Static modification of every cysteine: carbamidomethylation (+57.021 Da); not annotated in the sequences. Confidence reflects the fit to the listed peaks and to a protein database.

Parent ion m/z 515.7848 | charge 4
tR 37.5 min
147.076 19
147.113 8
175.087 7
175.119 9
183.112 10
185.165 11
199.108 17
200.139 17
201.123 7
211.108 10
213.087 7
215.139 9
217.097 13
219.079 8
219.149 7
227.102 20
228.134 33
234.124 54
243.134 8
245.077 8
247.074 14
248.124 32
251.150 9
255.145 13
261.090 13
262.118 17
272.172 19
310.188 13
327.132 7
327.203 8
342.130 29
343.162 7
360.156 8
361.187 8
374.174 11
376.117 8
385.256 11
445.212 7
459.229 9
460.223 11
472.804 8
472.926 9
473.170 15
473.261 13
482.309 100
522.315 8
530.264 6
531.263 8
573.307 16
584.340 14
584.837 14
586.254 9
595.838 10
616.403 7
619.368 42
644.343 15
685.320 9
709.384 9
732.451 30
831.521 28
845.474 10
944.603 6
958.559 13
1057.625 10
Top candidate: AKMELAPEDMIVLHPLPR
P(correct): 99%
Close rivals: none found
Mods: none
Matched intensity: 51%
Bond coverage: 13 of 17
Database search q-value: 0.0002
Protein match: Aspartate carbamoyltransferase (pyrB, A0AAQ2UB41)
Precursor neutral mass: 2059.110 Da
Labelled peaks: 175.119 = y1, 183.112 = b2-NH3, 200.139 = b2, 255.145 = y2-NH3, 272.172 = y2, 310.188 = y5^2, 342.130 = int. PED, 360.156 = int. DMI, 374.174 = int. MEL, 376.117 = int. EDM, 385.256 = y3, 445.212 = int. MELA, 459.229 = int. DMIV, 460.223 = b4, 472.804 = y8^2, 472.926 = y12^3, 473.170 = int. PEDM, 473.261 = y12^3+i, 482.309 = y4, 573.307 = b5, 586.254 = int. PEDMI, 595.838 = y10^2, 619.368 = y5, 644.343 = b6, 685.320 = int. PEDMIV, 732.451 = y6, 831.521 = y7, 944.603 = y8

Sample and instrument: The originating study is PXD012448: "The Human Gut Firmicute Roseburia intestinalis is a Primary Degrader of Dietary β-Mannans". The analysed material came from Roseburia intestinalis L1-82. Experimental condition: strain: L1-82; genome: PRJNA30005; medium: YCFA with 0.5% acetylated galactoglucomannan; time: mid-exponential phase. Enzymatic digestion was performed using trypsin. Mass spectrometer Q Exactive, fragmentation HCD.